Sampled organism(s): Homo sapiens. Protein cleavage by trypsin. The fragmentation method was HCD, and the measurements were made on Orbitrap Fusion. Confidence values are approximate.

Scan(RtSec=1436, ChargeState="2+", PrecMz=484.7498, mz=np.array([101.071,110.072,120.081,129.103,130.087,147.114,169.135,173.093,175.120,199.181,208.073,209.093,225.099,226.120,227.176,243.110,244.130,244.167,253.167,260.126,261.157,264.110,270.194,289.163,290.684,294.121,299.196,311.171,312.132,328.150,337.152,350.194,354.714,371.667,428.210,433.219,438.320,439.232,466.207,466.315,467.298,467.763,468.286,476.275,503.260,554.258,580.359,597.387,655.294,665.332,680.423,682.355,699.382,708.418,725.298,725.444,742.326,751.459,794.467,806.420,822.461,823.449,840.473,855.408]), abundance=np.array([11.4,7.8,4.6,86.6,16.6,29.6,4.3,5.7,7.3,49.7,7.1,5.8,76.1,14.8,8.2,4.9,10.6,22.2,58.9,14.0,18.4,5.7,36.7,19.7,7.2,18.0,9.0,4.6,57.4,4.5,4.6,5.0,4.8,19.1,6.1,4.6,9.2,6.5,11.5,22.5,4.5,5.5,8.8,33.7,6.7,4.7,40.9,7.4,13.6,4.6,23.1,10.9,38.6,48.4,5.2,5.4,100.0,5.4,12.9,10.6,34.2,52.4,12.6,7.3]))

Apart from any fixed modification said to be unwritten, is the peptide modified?
No, nothing to report.

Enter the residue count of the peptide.
Its length is 9 residues.

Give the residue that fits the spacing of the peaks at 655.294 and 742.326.
The residue mass of serine (S) is 87.032, which matches the gap of 87.032.

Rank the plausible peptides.
LISGGHDNR
Est. probability: 99%

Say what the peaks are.
175.120 -> y1+, 289.163 -> y2+, 655.294 -> y6+, 328.150 -> y6++, 742.326 -> y7+, 371.667 -> y7++, 855.408 -> y8+, 428.210 -> y8++, 227.176 -> b2+, 725.298 -> y7-NH3+, 199.181 -> a2+, 110.072 -> immonium H
Probably co-isolated: LRPVNQNK [z=2] - 147.114 -> y1+, 261.157 -> y2+, 270.194 -> b2+, 466.315 -> b4+, 503.260 -> y4+, 580.359 -> b5+, 699.382 -> y6+, 708.418 -> b6+, 822.461 -> b7+